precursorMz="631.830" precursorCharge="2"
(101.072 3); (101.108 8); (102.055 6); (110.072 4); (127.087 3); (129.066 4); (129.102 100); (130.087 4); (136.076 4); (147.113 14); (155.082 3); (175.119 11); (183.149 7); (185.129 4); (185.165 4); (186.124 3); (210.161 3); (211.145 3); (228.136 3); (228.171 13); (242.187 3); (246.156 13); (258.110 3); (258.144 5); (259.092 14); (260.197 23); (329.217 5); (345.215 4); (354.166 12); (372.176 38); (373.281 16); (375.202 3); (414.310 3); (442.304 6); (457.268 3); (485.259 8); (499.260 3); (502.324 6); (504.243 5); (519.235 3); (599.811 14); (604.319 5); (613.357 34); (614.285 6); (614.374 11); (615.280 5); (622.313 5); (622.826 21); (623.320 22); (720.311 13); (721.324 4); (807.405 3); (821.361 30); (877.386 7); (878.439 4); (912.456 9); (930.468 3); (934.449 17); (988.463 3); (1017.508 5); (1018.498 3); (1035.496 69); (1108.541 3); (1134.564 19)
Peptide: KVTLTSEEEAR [0.90]
Elemental formula: C52H91N15O21 | Monoisotopic mass: 1261.6514 Da | Species: Homo sapiens | Neutral mass: 1261.645 Da | Order not fixed by the main ion series: S6-E7
Ions assigned:
(101.072 3) "?"; (101.108 8) "a1"; (102.055 6) "Imm-E"; (110.072 4) "?"; (127.087 3) "?"; (129.066 4) "?"; (129.102 100) "?"; (130.087 4) "?"; (136.076 4) "?"; (147.113 14) "?"; (155.082 3) "?"; (175.119 11) "y1"; (183.149 7) "?"; (185.129 4) "?"; (185.165 4) "?"; (186.124 3) "?"; (210.161 3) "b2-H2O"; (211.145 3) "b2-NH3"; (228.136 3) "?"; (228.171 13) "b2"; (242.187 3) "?"; (246.156 13) "y2"; (258.110 3) "?"; (258.144 5) "?"; (259.092 14) "internal EE"; (260.197 23) "?"; (329.217 5) "b3"; (345.215 4) "?"; (354.166 12) "?"; (372.176 38) "?"; (373.281 16) "?"; (375.202 3) "y3"; (414.310 3) "a4"; (442.304 6) "b4"; (457.268 3) "?"; (485.259 8) "?"; (499.260 3) "?"; (502.324 6) "?"; (504.243 5) "y4"; (519.235 3) "?"; (599.811 14) "?"; (604.319 5) "?"; (613.357 34) "b6-NH3"; (614.285 6) "?"; (614.374 11) "?"; (615.280 5) "y5-H2O"; (622.313 5) "?"; (622.826 21) "p-H2O²⁺"; (623.320 22) "p-NH3²⁺"; (720.311 13) "y6"; (721.324 4) "?"; (807.405 3) "?"; (821.361 30) "y7"; (877.386 7) "?"; (878.439 4) "?"; (912.456 9) "?"; (930.468 3) "?"; (934.449 17) "y8"; (988.463 3) "?"; (1017.508 5) "b9"; (1018.498 3) "?"; (1035.496 69) "y9"; (1108.541 3) "?"; (1134.564 19) "y10"

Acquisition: The sample originates from Homo sapiens. Experimental condition: material: glioblastoma cell line cells. The experiment used HCD for fragmentation.